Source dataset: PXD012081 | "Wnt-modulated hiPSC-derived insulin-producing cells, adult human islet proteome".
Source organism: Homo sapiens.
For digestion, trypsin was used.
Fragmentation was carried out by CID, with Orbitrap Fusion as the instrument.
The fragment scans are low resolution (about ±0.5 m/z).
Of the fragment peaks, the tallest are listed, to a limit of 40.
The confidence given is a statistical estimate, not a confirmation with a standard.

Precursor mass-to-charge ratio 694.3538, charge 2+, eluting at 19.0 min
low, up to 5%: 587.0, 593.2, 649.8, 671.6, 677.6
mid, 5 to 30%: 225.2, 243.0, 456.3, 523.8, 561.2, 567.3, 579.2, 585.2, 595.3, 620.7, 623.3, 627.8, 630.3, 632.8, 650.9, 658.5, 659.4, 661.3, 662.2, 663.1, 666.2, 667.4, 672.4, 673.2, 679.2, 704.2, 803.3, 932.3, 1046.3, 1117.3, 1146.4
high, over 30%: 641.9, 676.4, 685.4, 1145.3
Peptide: [TMT6plex]-TSSAQVEGGVHS
Match confidence: 0.99
PTMs: a TMT 6/10/11-plex tag on the N-terminus; Calculated monoisotopic mass: 1386.6942 Da; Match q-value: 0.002; Species: Homo sapiens; Measured neutral mass: 1386.693 Da
Explained peaks:
243.0 → y2
456.3 → y5
585.2 → y6
641.9 → b11++
666.2 → y7-H2O
667.4 → y7-H2O isotope
685.4 → precursor-H2O++
704.2 → b5
803.3 → b6
932.3 → b7
1046.3 → b9
1145.3 → b10
1146.4 → b10 isotope